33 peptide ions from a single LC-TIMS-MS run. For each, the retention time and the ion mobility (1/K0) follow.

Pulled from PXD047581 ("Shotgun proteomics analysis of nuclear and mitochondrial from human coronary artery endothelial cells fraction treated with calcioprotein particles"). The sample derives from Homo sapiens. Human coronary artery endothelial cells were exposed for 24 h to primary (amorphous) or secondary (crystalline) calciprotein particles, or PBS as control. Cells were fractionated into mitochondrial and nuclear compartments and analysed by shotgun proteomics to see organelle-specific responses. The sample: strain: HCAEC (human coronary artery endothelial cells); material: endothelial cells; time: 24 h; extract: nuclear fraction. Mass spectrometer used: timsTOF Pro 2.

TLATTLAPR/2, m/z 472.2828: 17.0 min, 1/K0 0.824
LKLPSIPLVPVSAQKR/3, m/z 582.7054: 36.6 min, 1/K0 0.912
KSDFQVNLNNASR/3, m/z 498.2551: 15.4 min, 1/K0 0.804
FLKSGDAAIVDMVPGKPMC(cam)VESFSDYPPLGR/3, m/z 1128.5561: 44.9 min, 1/K0 1.127
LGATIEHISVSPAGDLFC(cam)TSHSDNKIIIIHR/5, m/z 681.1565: 37.7 min, 1/K0 0.912
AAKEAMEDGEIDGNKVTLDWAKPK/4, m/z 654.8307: 25.2 min, 1/K0 0.905
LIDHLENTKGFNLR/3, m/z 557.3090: 22.8 min, 1/K0 0.884
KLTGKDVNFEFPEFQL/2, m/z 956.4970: 44.8 min, 1/K0 1.139
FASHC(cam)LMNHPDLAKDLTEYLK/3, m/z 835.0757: 36.8 min, 1/K0 1.050
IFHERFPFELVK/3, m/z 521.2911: 33.6 min, 1/K0 0.855
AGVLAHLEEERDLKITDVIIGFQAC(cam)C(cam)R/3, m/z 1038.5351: 44.5 min, 1/K0 1.125
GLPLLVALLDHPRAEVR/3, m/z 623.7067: 45.3 min, 1/K0 0.867
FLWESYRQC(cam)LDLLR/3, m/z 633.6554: 44.5 min, 1/K0 0.860
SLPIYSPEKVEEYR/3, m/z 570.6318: 26.7 min, 1/K0 0.841
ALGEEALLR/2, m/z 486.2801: 23.1 min, 1/K0 0.827
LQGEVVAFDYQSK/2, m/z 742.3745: 27.2 min, 1/K0 1.015
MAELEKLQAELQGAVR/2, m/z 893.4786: 39.8 min, 1/K0 1.135
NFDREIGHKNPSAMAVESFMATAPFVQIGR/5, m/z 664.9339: 44.2 min, 1/K0 0.980
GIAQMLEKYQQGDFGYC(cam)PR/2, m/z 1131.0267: 39.3 min, 1/K0 1.248
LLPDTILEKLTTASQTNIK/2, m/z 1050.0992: 45.6 min, 1/K0 1.304
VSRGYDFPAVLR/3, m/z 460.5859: 26.8 min, 1/K0 0.779
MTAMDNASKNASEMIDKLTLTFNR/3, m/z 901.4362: 45.2 min, 1/K0 1.080
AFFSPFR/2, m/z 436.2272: 32.1 min, 1/K0 0.764
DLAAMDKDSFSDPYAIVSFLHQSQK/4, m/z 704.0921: 47.7 min, 1/K0 0.928
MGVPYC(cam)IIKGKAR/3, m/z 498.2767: 18.8 min, 1/K0 0.822
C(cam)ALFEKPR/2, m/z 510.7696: 11.6 min, 1/K0 0.871
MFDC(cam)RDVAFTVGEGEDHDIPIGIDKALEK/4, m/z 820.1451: 41.6 min, 1/K0 1.043
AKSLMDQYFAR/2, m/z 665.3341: 24.0 min, 1/K0 0.986
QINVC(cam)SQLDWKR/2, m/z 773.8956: 23.3 min, 1/K0 1.056
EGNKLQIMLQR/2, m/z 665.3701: 24.0 min, 1/K0 0.961
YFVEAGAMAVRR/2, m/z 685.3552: 20.5 min, 1/K0 1.035
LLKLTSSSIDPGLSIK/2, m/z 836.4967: 34.7 min, 1/K0 1.119
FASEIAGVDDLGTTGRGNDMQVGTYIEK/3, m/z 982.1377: 37.3 min, 1/K0 1.013